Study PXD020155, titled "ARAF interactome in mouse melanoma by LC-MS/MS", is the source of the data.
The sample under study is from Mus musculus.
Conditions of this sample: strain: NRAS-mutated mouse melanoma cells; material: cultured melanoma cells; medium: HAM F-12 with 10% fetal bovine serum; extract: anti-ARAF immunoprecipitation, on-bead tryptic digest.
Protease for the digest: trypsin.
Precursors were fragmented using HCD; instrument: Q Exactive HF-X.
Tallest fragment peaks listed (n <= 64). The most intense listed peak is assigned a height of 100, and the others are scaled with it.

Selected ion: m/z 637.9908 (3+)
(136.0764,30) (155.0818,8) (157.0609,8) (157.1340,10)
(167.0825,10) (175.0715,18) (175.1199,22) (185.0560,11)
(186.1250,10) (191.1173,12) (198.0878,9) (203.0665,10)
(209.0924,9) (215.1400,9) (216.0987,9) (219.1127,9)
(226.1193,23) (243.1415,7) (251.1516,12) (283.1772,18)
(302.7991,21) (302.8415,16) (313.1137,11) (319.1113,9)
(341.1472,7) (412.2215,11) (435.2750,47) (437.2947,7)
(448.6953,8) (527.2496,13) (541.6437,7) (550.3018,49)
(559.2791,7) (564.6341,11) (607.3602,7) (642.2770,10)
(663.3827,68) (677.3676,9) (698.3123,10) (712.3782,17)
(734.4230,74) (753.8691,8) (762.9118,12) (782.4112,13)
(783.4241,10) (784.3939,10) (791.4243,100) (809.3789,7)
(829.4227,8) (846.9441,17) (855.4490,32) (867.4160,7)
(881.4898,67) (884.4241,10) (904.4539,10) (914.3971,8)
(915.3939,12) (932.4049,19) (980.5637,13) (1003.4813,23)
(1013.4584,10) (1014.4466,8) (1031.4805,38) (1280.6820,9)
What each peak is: 791.4243 (y14(2+)); 734.4230 (y6); 663.3827 (y5); 881.4898 (y7); 550.3018 (y4); 435.2750 (y3); 1031.4805 (b10); 855.4490 (y15(2+)); 1003.4813 (a10); 175.1199 (y1); 932.4049 (b9); 175.0715 (a2); 712.3782 (y12(2+)); 846.9441 (y15-NH3(2+)); 782.4112 (y14-H2O(2+)); 980.5637 (y8); 191.1173 (FA-CO internal); 762.9118 (y13(2+)); 915.3939 (b9-NH3); 313.1137 (b3-H2O); 185.0560 (b2-H2O); 203.0665 (b2); 1013.4584 (b10-H2O); 698.3123 (b7-H2O); 216.0987 (SQ internal); 198.0878 (SQ-H2O internal); 219.1127 (FA internal); 914.3971 (b9-H2O); 1014.4466 (b10-NH3)
Interpretation: DSQGTARESVFALDFLR, firm
Chemical formula: C83H130N24O28
Theoretical neutral mass: 1910.9486 Da
Mass error: +1.0 ppm
Bonds covered: 11 of 16
From protein: Surfeit locus protein 6 (Surf6, P70279)
Measured neutral mass: 1910.951 Da
Order not fixed by the main ion series: D1-S2, A6-S9, F15-L16